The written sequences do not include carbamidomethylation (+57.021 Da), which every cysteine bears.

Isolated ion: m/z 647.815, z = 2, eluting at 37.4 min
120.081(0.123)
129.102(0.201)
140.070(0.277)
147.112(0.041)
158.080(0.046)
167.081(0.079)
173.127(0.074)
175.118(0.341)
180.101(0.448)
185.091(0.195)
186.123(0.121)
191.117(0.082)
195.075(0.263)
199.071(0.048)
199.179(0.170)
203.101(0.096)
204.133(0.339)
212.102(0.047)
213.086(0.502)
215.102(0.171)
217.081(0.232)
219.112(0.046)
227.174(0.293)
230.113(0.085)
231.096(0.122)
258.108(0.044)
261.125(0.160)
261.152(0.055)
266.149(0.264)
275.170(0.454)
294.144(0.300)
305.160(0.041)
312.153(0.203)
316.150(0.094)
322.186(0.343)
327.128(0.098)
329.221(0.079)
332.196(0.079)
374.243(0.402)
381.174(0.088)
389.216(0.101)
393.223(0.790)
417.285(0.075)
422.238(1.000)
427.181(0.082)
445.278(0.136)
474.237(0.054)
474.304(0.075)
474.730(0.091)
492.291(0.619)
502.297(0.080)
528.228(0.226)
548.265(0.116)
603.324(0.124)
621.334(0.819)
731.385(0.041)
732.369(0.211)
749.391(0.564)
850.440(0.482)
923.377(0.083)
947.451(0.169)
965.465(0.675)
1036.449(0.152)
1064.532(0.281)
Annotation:
175.118,y1 +R
322.186,y2 +F
393.223,y3 +A
492.291,y4 +V
621.334,y5 +E
749.391,y6 +Q
850.440,y7 +T
965.465,y8 +D
1064.532,y9 +V
231.096,b2 +ET
305.160,y2-NH3
603.324,y5-H2O
731.385,y6-H2O
732.369,y6-NH3
947.451,y8-H2O
213.086,b2-H2O
312.153,b3-H2O
427.181,b4-H2O
528.228,b5-H2O
203.101,a2
191.117,internal AF-CO
199.071,internal DT-H2O
212.102,internal TQ-H2O
215.102,internal VD
217.081,internal DT
219.112,internal AF
230.113,internal TQ
258.108,internal QE
316.150,internal TVD
120.081,Imm-F
ID: ETVDTQEVAFR
Reliability: 0.99
Modified residues: none
Chemical formula: C55H87N15O21
Share of listed intensity explained: 54%
Cleavages seen: 9 of 10
From protein: Multivesicular body subunit 12B (MVB12B, Q9H7P6)
Residues: 132-142
Organism: Homo sapiens
Neutral mass: 1293.615 Da
Residues whose order the peaks leave open: E1-T2

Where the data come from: The sample is from Homo sapiens. Fragmented by HCD.